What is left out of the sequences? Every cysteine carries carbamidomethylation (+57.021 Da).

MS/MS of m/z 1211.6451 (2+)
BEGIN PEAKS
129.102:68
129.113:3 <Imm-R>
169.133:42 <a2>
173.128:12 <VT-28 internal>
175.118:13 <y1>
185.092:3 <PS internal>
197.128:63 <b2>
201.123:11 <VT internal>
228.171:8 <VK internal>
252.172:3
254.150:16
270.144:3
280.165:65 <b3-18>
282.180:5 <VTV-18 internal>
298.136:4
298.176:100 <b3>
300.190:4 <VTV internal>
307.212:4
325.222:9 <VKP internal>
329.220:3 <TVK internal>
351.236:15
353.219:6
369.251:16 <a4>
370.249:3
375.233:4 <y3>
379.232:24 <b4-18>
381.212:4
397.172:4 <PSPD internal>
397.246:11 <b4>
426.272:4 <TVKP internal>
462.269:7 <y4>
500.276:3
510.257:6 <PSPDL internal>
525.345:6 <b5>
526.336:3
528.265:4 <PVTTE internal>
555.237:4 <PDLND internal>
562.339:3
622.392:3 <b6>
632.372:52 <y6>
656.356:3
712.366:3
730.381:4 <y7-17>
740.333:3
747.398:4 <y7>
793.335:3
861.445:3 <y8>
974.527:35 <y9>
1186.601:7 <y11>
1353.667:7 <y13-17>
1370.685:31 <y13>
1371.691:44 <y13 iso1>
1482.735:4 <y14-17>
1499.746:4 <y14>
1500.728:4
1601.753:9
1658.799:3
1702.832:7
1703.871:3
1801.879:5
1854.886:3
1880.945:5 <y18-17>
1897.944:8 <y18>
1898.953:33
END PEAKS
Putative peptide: PVTVKPVTTEPSPDLNDAVSSLR
Confidence: near certain
Mods: none
Formula: C105H176N28O37
Precursor mass error: +0.2 ppm
Bond coverage: 15 of 22
Measured neutral mass: 2421.276 Da
Order not fixed by the main ion series: P1-V2, V7-T9, P11-S12, P13-D14, A18-V19, S21-L22

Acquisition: The sample: run type: standard. Fragmentation by HCD. The sample consists of synthetic peptides.